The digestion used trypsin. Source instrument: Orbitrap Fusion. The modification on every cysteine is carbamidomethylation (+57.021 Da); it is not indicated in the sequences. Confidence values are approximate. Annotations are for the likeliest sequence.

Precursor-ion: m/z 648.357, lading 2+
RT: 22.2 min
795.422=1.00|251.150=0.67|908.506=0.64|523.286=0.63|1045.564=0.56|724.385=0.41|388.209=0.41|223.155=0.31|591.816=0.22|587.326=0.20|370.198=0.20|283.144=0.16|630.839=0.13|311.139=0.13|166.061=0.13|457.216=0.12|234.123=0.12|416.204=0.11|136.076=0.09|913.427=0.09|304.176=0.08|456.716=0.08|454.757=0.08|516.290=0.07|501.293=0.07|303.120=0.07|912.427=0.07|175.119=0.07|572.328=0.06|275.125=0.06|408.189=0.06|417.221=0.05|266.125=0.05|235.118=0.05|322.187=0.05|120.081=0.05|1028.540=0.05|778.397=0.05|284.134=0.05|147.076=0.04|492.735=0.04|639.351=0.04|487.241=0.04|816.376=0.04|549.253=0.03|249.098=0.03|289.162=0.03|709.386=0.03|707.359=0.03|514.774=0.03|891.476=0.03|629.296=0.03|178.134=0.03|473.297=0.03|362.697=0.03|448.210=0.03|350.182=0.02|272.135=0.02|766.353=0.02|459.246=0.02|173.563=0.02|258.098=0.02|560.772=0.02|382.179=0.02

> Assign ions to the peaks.
175.119	y1
289.162	y2
417.221	y3
516.290	y4
587.326	y5
724.385	y6
362.697	y6^2
795.422	y7
908.506	y8
454.757	y8^2
1045.564	y9
523.286	y9^2
591.816	y10^2
251.150	b2
388.209	b3
501.293	b4
572.328	b5
709.386	b6
272.135	y2-17
707.359	y6-17
778.397	y7-17
891.476	y8-17
1028.540	y9-17
514.774	y9-17^2
370.198	b3-18
223.155	a2
473.297	a4
639.351	p-18^2
275.125	int(HH)
322.187	int(HIA)
459.246	int(HHIA)

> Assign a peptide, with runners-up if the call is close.
LHHIAHAVQNR
P(correct): 99%

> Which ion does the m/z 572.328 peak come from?
The peak at m/z 572.328 is assigned to b5, which represents the first 5 residues (LHHIA), charge 1+.